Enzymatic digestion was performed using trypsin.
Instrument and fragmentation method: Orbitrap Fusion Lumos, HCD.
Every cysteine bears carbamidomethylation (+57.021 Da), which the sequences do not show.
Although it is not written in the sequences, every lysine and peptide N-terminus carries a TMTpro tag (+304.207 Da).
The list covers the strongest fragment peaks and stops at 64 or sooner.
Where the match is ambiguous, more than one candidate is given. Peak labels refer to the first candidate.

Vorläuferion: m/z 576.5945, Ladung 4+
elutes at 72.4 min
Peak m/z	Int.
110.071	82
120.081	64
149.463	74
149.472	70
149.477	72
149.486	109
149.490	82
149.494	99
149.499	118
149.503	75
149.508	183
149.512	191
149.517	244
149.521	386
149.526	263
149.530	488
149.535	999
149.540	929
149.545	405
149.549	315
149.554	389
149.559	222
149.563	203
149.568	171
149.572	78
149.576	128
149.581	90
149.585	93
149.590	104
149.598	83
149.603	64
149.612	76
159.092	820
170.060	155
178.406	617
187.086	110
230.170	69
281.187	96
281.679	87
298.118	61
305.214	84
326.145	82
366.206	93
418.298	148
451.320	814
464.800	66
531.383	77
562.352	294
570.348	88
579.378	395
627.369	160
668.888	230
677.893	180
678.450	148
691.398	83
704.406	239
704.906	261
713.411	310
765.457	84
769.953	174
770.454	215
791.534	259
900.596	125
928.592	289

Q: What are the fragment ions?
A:
- imm. W, 159.092
- y1, 451.320
- y2, 579.378
- b10++, 713.411
- y2-NH3, 562.352
- b5, 928.592
- b10-H2O++ 13C, 704.906
- b4, 791.534
- b10-H2O++, 704.406
- b9-H2O++, 668.888
- b11++ 13C, 770.454
- b9++, 677.893
- b11++, 769.953
- b8++, 627.369
- b1, 418.298
- b3, 678.450
- a5, 900.596
- b7++, 570.348
- y2-NH3++, 281.679
- y3, 765.457
- whole tag, 305.214
- imm. H, 110.071
- internal-PNN, 326.145
- b2, 531.383
- b5++, 464.800
- imm. F, 120.081

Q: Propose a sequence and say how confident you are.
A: LIFLHPNNTALWQK, probability 0.99

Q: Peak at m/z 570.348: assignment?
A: The ion b7++ gives the peak at m/z 570.348; it corresponds to the first 7 residues (LIFLHPN), charge 2+.

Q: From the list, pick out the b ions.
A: b1, b2, b3, b4, b5, b7, b8, b9, b10 and b11.